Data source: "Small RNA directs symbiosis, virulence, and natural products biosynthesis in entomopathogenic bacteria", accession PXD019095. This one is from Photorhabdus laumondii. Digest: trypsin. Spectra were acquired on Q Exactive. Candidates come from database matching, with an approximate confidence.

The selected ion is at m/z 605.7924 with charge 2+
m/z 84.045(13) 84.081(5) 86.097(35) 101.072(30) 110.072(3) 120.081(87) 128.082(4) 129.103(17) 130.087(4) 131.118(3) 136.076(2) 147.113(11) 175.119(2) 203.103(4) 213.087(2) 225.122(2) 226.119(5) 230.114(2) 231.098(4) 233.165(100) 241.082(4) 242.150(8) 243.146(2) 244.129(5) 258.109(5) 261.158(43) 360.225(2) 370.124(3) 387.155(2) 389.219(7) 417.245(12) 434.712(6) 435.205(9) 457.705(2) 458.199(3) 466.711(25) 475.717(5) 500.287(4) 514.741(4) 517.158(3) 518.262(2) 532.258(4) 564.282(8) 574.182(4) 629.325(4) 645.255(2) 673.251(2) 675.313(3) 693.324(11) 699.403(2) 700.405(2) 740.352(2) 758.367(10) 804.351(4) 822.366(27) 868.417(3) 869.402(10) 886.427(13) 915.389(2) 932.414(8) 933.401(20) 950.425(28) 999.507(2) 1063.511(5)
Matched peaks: y1 +K 147.11; y3 +VN 360.23; y4 +G 417.25; y5 +M[+15.9949] 564.28; y6 +E 693.32; y7 +E 822.37; y8^2 +Q 475.72; y9 +L 1063.51; y9^2 532.26; b2 +FL 261.16; b3 +Q 389.22; b4 +E 518.26; b8 950.43; y1-H2O 129.10; y1-NH3 130.09; y2-NH3 244.13; y5-CH4SO 500.29; y6-CH4SO 629.33; y6-H2O 675.31; y7-CH4SO 758.37; y7-H2O 804.35; y8-CH4SO 886.43; y8-H2O^2 466.71; y9-CH4SO 999.51; b2-H2O 243.15; b8-H2O 932.41; b8-NH3 933.40; a2 233.17; int QE-CO 230.11; int LQ 242.15; int QE 258.11; int QEE 387.16; Imm-E-H2O 84.05; Imm-K-NH3 84.08; Imm-L/I 86.10; Imm-Q 101.07; Imm-F 120.08
Best match: FLQEEM[+15.9949]GVNK
How sure: 99%
Mods: oxidation on M6; Elemental formula: C52H83N13O18S; Mass error: +0.2 ppm; Explained intensity: 86%; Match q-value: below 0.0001; Protein match: Isocitrate dehydrogenase [NADP] (GPY51_01380, A0A6L9JME1); Residues: 179-188; Taxon: Photorhabdus laumondii; Measured neutral mass: 1209.570 Da